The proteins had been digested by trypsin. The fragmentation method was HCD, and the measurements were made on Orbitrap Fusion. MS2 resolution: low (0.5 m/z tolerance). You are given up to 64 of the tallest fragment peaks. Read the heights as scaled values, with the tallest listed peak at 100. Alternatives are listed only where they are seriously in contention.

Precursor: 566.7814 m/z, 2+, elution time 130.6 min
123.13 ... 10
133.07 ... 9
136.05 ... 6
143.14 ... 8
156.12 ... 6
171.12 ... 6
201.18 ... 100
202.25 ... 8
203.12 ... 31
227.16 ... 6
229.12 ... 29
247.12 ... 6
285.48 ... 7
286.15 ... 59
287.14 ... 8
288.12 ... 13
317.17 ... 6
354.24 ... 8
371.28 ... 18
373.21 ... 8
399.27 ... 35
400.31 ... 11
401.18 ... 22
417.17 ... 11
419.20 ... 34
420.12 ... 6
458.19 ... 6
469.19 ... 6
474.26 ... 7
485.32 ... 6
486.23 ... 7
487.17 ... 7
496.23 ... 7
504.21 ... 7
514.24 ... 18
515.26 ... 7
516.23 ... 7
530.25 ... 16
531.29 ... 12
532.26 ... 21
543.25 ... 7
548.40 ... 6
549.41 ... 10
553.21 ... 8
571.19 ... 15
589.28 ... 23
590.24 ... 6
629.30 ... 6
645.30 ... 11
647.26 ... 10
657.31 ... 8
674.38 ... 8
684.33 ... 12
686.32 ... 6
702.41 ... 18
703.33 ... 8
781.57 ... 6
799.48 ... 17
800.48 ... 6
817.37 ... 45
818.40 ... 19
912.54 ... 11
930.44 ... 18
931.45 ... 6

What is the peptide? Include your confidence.
DIGIMDGDLLA
Probability correct: 99%

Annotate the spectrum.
{"201.18": "a2", "203.12": "y2", "229.12": "b2", "286.15": "b3", "371.28": "a4", "399.27": "b4", "400.31": "b4 isotope", "530.25": "b5", "645.30": "b6", "674.38": "a7", "684.33": "b7-18", "702.41": "b7", "703.33": "b7 isotope", "817.37": "b8", "818.40": "b8 isotope", "930.44": "b9", "931.45": "b9 isotope"}

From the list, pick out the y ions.
y2.

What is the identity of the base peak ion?
mz=201.18; ion=a2; description=the first 2 residues (DI), charge 1+, minus CO